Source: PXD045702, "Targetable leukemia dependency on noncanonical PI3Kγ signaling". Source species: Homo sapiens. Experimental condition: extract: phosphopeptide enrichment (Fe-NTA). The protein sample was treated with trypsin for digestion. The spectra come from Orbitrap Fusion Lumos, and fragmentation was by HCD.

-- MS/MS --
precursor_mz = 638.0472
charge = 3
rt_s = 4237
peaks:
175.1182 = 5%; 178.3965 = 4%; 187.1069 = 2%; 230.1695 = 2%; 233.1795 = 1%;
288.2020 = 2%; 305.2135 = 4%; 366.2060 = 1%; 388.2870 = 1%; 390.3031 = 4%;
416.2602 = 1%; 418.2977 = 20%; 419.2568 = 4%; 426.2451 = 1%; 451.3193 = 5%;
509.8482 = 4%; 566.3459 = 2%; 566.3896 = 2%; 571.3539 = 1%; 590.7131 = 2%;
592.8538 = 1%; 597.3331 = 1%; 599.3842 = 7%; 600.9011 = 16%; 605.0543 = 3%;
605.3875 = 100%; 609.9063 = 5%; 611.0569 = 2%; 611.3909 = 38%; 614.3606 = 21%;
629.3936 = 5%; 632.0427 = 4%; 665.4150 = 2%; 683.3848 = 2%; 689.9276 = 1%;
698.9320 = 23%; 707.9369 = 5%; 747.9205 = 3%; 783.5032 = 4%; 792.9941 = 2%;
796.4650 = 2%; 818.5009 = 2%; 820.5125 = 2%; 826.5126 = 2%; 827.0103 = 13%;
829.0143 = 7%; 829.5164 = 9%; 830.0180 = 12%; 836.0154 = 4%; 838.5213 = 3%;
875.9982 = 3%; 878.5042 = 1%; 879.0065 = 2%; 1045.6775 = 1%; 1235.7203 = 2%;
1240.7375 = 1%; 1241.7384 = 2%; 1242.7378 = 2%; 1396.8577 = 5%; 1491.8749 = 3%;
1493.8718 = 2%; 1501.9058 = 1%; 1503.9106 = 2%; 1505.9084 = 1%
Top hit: [TMTpro]-IPAK[TMTpro]LS[Phospho]PTQLR
Match confidence: very high, 99%
Formula: C71[13C]14H149N18[15N]4O24P
Calculated monoisotopic mass: 1911.1204 Da
Share of listed intensity explained: 55%
Backbone bonds with an ion: 7 of 10
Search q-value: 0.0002
Source protein: Protein timeless homolog (TIMELESS, Q9UNS1)
Location: 1082-1092
Species: Homo sapiens
Order not fixed by the main ion series: P2-K4, P7-T8
Peak labels: 605.39 p-H3PO4+++, 698.93 y10-H3PO4++, 614.36 y5, 418.30 b1, 600.90 b6-H3PO4++, 175.12 y1, 1396.86 y10-H3PO4, 390.30 a1, 305.21 cleaved tag, 632.04 p-H2O+++, 509.85 b4++, 747.92 y10++, 288.20 y2, 683.38 y6-H3PO4, 796.47 y7-H3PO4, 566.39 b5++, 597.33 y5-NH3, 416.26 y3